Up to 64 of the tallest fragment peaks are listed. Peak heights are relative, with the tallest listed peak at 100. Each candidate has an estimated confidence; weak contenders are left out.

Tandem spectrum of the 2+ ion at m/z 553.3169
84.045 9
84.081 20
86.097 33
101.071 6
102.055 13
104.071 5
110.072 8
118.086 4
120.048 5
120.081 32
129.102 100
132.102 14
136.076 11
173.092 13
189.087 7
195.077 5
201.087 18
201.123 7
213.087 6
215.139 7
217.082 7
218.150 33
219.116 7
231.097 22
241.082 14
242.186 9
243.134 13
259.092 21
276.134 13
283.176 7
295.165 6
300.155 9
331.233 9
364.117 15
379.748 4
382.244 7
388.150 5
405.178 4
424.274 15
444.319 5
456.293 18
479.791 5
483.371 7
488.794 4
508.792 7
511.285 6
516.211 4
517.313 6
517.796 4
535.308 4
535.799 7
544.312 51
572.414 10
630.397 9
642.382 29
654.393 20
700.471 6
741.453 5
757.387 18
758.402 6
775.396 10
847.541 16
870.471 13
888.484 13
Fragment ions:
218.150,y2
331.233,y3
444.319,y4
572.414,y5
700.471,y6
847.541,y7
424.274,y7 2+
488.794,y8 2+
259.092,b2
775.396,b6
888.484,b7
508.792,b8 2+
201.123,y2-NH3
479.791,y8-H2O 2+
241.082,b2-H2O
388.150,b3-H2O
516.211,b4-H2O
757.387,b6-H2O
870.471,b7-H2O
102.055,a1
231.097,a2
544.312,prec-H2O 2+
242.186,KI internal
276.134,FQ internal
405.178,EFQ internal
517.313,FQKI internal
84.045,imm. E-H2O
84.081,imm. K-NH3
86.097,imm. L/I
101.071,imm. Q
120.081,imm. F
Match: EEFQKILKA
Estimated confidence: 99%
Next best: none
PTMs: none
Molecular formula: C51H84N12O15
Mass error: +1.2 ppm
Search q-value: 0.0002

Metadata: Sample origin: Homo sapiens. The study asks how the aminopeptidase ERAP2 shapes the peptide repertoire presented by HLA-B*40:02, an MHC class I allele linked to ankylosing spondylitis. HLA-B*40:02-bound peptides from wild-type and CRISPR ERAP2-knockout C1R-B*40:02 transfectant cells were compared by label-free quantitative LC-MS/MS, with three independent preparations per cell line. Conditions of this sample: strain: HMy2.C1R transfected with HLA-B*40:02; material: B lymphoblastoid cells; extract: HLA class I-bound peptides (W6/32 immunoaffinity, acid elution). Protease: none. The fragmentation method was HCD, and the measurements were made on Q Exactive.